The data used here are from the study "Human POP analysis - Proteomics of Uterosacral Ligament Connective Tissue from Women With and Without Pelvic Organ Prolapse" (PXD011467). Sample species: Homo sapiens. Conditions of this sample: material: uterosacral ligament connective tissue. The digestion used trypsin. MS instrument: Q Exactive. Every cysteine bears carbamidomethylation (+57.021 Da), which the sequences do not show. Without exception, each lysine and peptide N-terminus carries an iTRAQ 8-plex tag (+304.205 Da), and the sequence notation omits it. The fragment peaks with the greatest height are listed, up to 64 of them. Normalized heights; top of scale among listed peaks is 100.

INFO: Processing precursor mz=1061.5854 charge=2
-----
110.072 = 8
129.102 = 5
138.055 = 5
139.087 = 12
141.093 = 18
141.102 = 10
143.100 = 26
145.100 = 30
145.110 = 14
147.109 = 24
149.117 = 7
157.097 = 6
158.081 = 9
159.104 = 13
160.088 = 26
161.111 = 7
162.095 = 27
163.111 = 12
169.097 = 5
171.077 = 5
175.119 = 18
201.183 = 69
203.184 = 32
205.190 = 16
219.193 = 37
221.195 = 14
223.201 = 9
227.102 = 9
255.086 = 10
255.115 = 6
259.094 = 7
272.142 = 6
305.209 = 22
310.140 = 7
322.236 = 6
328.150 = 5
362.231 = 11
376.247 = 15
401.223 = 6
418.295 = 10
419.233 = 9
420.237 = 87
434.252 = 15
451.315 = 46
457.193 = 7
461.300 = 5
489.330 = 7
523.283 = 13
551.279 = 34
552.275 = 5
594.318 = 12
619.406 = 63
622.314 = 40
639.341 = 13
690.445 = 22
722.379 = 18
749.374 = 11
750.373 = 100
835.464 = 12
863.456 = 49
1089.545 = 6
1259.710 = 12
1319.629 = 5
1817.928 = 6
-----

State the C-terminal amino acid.
K, that is, lysine.

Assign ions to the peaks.
  451.315 y1 +K
  619.406 y3 +PA
  690.445 y4 +A
  1259.710 y9
  420.237 b1 +D
  551.279 b2 +M
  622.314 b3 +A
  750.373 b4 +Q
  863.456 b5 +L
  1089.545 b7 +PE
  1319.629 b9 +TE
  523.283 a2
  594.318 a3
  722.379 a4
  835.464 a5
  141.102 internal AP-28
  169.097 internal AP
  227.102 internal PE
  310.140 internal PET-18
  328.150 internal PET
  457.193 internal PETE
  305.209 intact tag

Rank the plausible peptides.
DMAQLPETEIAPAK
Match confidence: secure, 99%

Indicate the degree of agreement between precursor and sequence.
The deviation from the calculated m/z of 1061.5873 is -1.8 ppm.

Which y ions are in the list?
y1, y3, y4 and y9.

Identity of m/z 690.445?
The peak at m/z 690.445 is assigned to y4, which represents the last 4 residues (APAK), charge 1+.